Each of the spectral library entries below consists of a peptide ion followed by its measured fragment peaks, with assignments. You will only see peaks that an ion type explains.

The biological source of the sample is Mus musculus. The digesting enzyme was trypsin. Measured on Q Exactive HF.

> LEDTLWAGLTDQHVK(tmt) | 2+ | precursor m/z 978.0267
moz=376.276; h=1.000; ann=y1,
moz=475.344; h=0.602; ann=y2,
moz=230.170; h=0.484; ann=whole tag,
moz=215.139; h=0.395; ann=a2,
moz=612.403; h=0.371; ann=y3,
moz=243.134; h=0.353; ann=b2,
moz=217.082; h=0.303; ann=internal DT,
moz=159.092; h=0.282; ann=imm(W),
moz=328.114; h=0.277; ann=internal EDT-H2O,
moz=441.198; h=0.272; ann=b4-H2O,
moz=723.435; h=0.270; ann=y4-NH3,
moz=1126.640; h=0.214; ann=y8,
moz=358.161; h=0.190; ann=b3,
moz=740.461; h=0.189; ann=y4,
moz=1197.680; h=0.183; ann=y9,
moz=956.537; h=0.177; ann=y6,
moz=459.208; h=0.128; ann=b4,
moz=855.489; h=0.125; ann=y5,
moz=346.124; h=0.124; ann=internal EDT,
moz=300.170; h=0.114; ann=internal LW,
moz=330.166; h=0.101; ann=a3,
moz=1383.757; h=0.100; ann=y10,
moz=315.145; h=0.094; ann=internal WAG,
moz=722.451; h=0.087; ann=y4-H2O,
moz=381.152; h=0.068; ann=internal DQH,
moz=245.077; h=0.065; ann=internal ED,
moz=482.200; h=0.057; ann=internal TDQH,
moz=431.213; h=0.040; ann=a4,
moz=199.072; h=0.036; ann=internal DT-H2O,
moz=387.187; h=0.035; ann=internal GLTD,
moz=258.124; h=0.034; ann=internal WA,
moz=227.066; h=0.033; ann=internal ED-H2O
Certainty: very high

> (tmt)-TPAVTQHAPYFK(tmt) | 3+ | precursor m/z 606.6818
moz=230.170; h=1.000; ann=whole tag,
moz=783.460; h=0.860; ann=y4,
moz=499.308; h=0.815; ann=b3,
moz=376.276; h=0.735; ann=y1,
moz=598.376; h=0.734; ann=b4,
moz=331.218; h=0.623; ann=b1,
moz=827.482; h=0.596; ann=b6,
moz=523.344; h=0.575; ann=y2,
moz=699.424; h=0.474; ann=b5,
moz=686.407; h=0.318; ann=y3,
moz=681.413; h=0.250; ann=b5-H2O,
moz=136.076; h=0.215; ann=imm(Y),
moz=799.488; h=0.194; ann=a6,
moz=169.097; h=0.183; ann=internal PA,
moz=233.129; h=0.182; ann=internal PY-CO,
moz=303.223; h=0.177; ann=a1,
moz=809.472; h=0.174; ann=b6-H2O,
moz=570.381; h=0.161; ann=a4,
moz=181.109; h=0.146; ann=internal HA-CO,
moz=854.497; h=0.136; ann=y5,
moz=209.104; h=0.134; ann=internal HA,
moz=120.081; h=0.133; ann=imm(F),
moz=261.123; h=0.125; ann=internal PY,
moz=141.103; h=0.099; ann=internal PA-CO,
moz=268.166; h=0.093; ann=internal PAV,
moz=230.114; h=0.091; ann=internal TQ,
moz=471.313; h=0.091; ann=a3,
moz=171.113; h=0.087; ann=internal AV,
moz=497.272; h=0.076; ann=internal PAVTQ
Certainty: very high